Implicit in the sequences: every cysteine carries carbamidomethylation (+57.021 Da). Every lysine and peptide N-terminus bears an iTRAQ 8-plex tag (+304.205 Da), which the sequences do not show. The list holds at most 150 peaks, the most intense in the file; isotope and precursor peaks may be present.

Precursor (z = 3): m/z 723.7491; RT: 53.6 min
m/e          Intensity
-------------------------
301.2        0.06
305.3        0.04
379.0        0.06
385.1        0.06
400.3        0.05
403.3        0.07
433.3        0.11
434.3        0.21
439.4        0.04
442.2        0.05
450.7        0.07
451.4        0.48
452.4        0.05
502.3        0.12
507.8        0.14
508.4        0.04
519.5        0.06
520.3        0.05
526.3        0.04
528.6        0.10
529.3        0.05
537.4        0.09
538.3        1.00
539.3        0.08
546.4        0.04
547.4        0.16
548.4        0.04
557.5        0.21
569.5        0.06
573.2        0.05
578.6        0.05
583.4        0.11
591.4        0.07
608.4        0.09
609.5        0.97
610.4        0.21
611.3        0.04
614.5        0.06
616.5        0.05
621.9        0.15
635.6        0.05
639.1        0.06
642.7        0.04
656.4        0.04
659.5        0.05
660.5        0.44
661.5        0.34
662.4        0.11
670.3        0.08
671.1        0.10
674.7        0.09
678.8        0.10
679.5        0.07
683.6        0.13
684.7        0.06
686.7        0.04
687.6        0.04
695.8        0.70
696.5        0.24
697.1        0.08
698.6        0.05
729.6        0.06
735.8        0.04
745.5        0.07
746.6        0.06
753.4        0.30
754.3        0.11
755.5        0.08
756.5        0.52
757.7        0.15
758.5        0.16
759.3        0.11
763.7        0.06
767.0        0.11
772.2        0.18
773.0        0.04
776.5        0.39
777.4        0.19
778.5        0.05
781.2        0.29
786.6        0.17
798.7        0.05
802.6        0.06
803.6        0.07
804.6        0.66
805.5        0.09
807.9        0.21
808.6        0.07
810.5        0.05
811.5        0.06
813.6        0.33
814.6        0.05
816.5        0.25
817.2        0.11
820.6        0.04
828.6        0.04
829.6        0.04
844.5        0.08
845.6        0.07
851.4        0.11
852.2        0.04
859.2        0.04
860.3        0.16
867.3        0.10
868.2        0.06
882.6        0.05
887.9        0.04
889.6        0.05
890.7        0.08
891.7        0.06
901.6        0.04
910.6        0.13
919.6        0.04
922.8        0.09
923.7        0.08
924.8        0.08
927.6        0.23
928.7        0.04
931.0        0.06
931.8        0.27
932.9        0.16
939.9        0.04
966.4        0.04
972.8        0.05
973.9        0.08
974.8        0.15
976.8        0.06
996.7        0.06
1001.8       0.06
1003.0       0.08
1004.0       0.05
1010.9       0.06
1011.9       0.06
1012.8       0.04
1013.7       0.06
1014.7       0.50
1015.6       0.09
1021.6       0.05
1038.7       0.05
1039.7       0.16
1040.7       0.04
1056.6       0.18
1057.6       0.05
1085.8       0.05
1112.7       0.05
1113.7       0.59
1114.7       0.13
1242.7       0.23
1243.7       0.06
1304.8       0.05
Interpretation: ELLGSPLVENGFASK
Reliability: 0.99
Modified residues: only the fixed ones; Molecular formula: C84[13C]14H161N23[15N]2O29; Share of listed intensity explained: 49%; Backbone bonds with an ion: 13 of 14; Measured neutral mass: 2168.225 Da; Residues the ladder does not order: G4-S5
Labelled peaks: 434.3 [b1] | 451.4 [y1] | 452.4 [y1+i] | 507.8 [b7(2+)] | 538.3 [y2] | 539.3 [y2+i] | 547.4 [b2] | 557.5 [b8(2+)] | 591.4 [y3-18] | 609.5 [y3] | 610.4 [y3+i] | 621.9 [b9(2+)] | 660.5 [b3] | 683.6 [y10(2+)] | 756.5 [y4] | 757.7 [y4+i] | 772.2 [b12-18(2+)] | 781.2 [b12(2+)] | 786.6 [b5-18] | 804.6 [b5] | 805.5 [b5+i] | 813.6 [y5] | 814.6 [y5+i] | 816.5 [b13(2+)] | 901.6 [b6] | 910.6 [y6-17] | 927.6 [y6] | 928.7 [y6+i] | 1014.7 [b7] | 1015.6 [b7+i] | 1056.6 [y7] | 1057.6 [y7+i] | 1113.7 [b8] | 1114.7 [b8+i] | 1242.7 [b9] | 1243.7 [b9+i]

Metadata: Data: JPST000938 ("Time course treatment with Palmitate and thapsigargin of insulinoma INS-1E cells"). Sample from Rattus rattus. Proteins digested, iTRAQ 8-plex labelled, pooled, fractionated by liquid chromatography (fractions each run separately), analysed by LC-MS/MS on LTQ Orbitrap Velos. Recorded for this sample: material: INS-1E insulinoma cells; strain: INS-1E. enzyme=trypsin. Instrument used: LTQ Orbitrap Velos. Fragmentation used: CID. Fragment masses are of low resolution, good to about 0.5 m/z.